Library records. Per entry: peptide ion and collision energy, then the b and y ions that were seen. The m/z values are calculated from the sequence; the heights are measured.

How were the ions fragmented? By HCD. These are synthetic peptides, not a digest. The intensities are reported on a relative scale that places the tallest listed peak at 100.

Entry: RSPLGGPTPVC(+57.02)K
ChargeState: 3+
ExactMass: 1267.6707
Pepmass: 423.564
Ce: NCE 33
productMz: [147.1128,171.1002,227.6423,244.1404,252.1360,256.1530,284.6637,307.1435,341.1932,351.1862,383.7140,406.2119,454.2773,503.2646,511.2987,568.3202,604.3123,701.3651,758.3865,766.4206,815.4080]
height: [12,3,4,46,16,8,3,72,7,6,2,14,21,82,34,100,19,6,2,2,5]
annotation: ["y1","b3++","b4++","b2","y4++","b5++","b6++","y2","b3","y6++","b8++","y3","b4","y4","b5","b6","y5","y6","y7","b8","y8"]

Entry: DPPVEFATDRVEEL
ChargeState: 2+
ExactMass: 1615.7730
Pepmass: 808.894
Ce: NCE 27
productMz: [132.1019,213.0870,261.1445,310.1397,390.1871,409.2082,489.2555,538.2507,564.7697,614.3038,645.3566,678.8251,685.3192,702.8539,743.3464,751.3803,756.3563,760.3835,857.4039,861.4312,932.4683,972.4309,1079.5367,1128.5320,1208.5793,1227.6005,1307.6478,1356.6431,1404.7006,1485.6857]
height: [7,61,8,48,4,35,1,36,3,4,12,12,23,54,25,90,17,12,6,34,50,2,71,4,74,7,26,9,100,1]
annotation: ["y1","b2","y2","b3","y3","b4","y4","b5","b10++","b11++","y5","b12++","b6","y12++","b13++","y13++","b7","y6","b8","y7","y8","b9","y9","b10","y10","b11","y11","b12","y12","b13"]

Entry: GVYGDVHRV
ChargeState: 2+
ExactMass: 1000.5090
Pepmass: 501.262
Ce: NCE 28
productMz: [157.0972,255.6610,274.1874,313.1745,320.1605,341.6852,364.6718,377.1819,411.2463,423.2169,442.7223,472.7511,510.3147,591.2773,625.3416,682.3631,728.3362,845.4265]
height: [13,2,8,4,3,12,4,2,17,100,4,4,17,1,15,66,4,73]
annotation: ["b2","y4++","y2","y5++","b3","y6++","b7++","b4","y3","y7++","b8++","y8++","y4","b6","y5","y6","b7","y7"]

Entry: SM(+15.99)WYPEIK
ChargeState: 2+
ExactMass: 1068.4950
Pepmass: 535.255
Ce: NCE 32
productMz: [147.1128,235.0747,260.1969,389.2395,421.1540,486.2922,491.7388,584.2173,649.3555,835.4349]
height: [15,38,33,3,14,100,3,2,30,46]
annotation: ["y1","b2","y2","y3","b3","y4","y7++","b4","y5","y6"]

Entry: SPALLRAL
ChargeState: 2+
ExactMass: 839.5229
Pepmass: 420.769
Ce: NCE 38
productMz: [132.1019,185.0921,203.1390,256.1292,359.2401,377.2527,472.3242,585.4083,656.4454,753.4981]
height: [1,23,2,11,11,4,39,52,100,6]
annotation: ["y1","b2","y2","b3","y3","y7++","y4","y5","y6","y7"]

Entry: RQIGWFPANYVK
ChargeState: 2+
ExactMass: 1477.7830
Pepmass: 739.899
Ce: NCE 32
productMz: [147.1128,246.1812,285.1670,394.7137,398.2510,409.2445,443.2401,455.2725,478.7587,523.2875,535.7802,617.3118,641.3518,691.3774,788.4202,838.4457,956.5101,1070.5530,1233.6163,1332.6848]
height: [46,27,4,2,4,14,12,2,3,9,12,31,29,20,100,4,37,75,35,21]
annotation: ["y1","y2","b2","b6++","b3","y3","b7++","b4","b8++","y4","b9++","b10++","b5","y6","b6","y7","b8","b9","b10","b11"]

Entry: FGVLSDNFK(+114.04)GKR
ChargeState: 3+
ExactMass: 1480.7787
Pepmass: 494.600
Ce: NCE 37
productMz: [175.1190,205.0972,301.6903,303.2139,304.1656,360.2354,375.2245,417.2496,432.2459,489.7594,533.2755,589.8174,602.3733,667.8624,749.4417,863.4846,978.5115,1065.5436,1178.6277]
height: [47,55,6,6,15,71,19,6,30,28,54,29,50,12,42,52,49,100,19]
annotation: ["y1","b2","y4++","y2","b3","y3","y5++","b4","y6++","y7++","y8++","y9++","y4","y11++","y5","y6","y7","y8","y9"]

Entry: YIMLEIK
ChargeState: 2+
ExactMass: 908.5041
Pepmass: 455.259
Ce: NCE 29
productMz: [147.1128,260.1969,277.1547,389.2395,408.1952,502.3235,633.3640,746.4481]
height: [7,22,16,7,1,13,100,21]
annotation: ["y1","y2","b2","y3","b3","y4","y5","y6"]

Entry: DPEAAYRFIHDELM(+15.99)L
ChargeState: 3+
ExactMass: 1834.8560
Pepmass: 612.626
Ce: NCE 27
productMz: [132.1019,213.0870,279.1373,342.1296,392.2214,402.1878,413.1667,475.7220,484.2038,521.2640,532.2640,595.3054,600.7935,636.2909,658.3069,676.8370,712.3556,722.8282,747.8741,773.3498,779.3702,803.3682,812.3954,852.8879,950.4366,1063.5208,1200.5796]
height: [39,26,30,26,5,3,12,2,6,2,1,3,14,2,14,4,14,93,27,4,100,6,25,60,2,7,1]
annotation: ["y1","b2","y2","b3","y3","b7++","b4","b8++","b5","y4","b9++","y9++","b10++","y5","b11++","y10++","y11++","b12++","y12++","y6","b13++","b7","y13++","b14++","b8","b9","b10"]

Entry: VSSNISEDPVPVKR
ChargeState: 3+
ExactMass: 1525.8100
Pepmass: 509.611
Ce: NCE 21
productMz: [175.1190,187.1077,250.1712,348.2318,388.1827,405.7452,470.2665,499.3351,501.2667,513.7825,570.3246,627.3461,670.8621,695.4563,714.3781,810.4832,832.3683,929.4211,1026.5579]
height: [2,24,9,32,3,3,5,26,11,56,15,15,100,6,81,2,12,2,1]
annotation: ["y1","b2","y4++","y6++","b4","y7++","y8++","y4","b5","y9++","y10++","y11++","y12++","y6","y13++","y7","b8","b9","y9"]

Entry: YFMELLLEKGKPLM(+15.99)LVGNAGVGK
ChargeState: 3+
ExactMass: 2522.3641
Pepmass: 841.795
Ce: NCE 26
productMz: [147.1128,204.1343,303.2027,311.1390,360.2242,431.2613,442.1795,545.3042,571.2221,586.3288,602.3256,650.3763,676.8678,678.8870,684.3062,701.3940,725.3942,742.9345,781.9362,797.3902,807.4558,814.4781,855.4539,863.9979,910.4743,920.5399,961.5135,977.0819,1039.5168,1041.6031,1107.1234,1111.0916,1160.6259,1167.6118,1171.6504,1180.6576,1224.6333,1352.7283,1356.7667]
height: [10,33,5,71,9,3,12,3,28,69,36,10,9,43,33,21,5,41,3,36,66,24,5,100,17,83,22,48,14,38,57,7,9,3,21,9,5,19,5]
annotation: ["y1","y2","y3","b2","y4","y5","b3","y6","b4","y12++","y7","y13++","b11++","y14++","b5","y8","b12++","y15++","b13++","b6","y16++","y9","b14++","y17++","b7","y18++","y10","y19++","b8","y20++","y21++","b20++","b21++","b9","y12","y22++","b10","b11","y14"]